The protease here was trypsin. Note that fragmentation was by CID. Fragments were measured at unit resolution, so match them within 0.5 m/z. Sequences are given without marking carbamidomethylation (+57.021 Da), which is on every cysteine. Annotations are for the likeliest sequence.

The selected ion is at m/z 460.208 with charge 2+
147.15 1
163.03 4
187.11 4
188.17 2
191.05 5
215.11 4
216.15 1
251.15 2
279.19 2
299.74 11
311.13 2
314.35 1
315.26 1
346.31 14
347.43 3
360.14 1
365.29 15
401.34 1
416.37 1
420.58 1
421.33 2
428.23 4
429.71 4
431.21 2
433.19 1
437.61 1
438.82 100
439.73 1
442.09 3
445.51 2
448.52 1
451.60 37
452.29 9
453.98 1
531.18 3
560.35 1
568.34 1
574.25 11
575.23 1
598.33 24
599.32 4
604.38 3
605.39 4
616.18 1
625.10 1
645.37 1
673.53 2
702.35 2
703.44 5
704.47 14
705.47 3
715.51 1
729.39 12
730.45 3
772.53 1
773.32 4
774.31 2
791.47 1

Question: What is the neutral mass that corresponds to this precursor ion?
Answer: Neutral mass: 918.401 Da; formula: (m/z − 1.00728) × 2.

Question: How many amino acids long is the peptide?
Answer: 8 residues long.

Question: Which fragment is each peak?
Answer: y4 (346.31), y6 (598.33), y6++ (299.74), y7 (729.39), y7++ (365.29), b1 (191.05), b4 (574.25), b7 (773.32), a1 (163.03), parent-H2O++ (451.60), b4 iso1 (575.23), y6 iso1 (599.32), y7 iso1 (730.45), b7 iso1 (774.31)

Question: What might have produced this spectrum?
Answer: (carb)-FMHDAGAK (prob. 85%)

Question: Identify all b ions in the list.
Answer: b1, b4 and b7.

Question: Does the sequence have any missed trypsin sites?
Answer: Zero missed sites.

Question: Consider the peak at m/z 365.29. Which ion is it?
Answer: The ion y7++ gives the peak at m/z 365.29; it corresponds to the last 7 residues (MHDAGAK), charge 2+.

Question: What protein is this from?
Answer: Cryptic catabolic NAD-specific glutamate dehydrogenase GudB (gudB, P50735), residues 242 to 249; it is shared, with other genes numbering 1.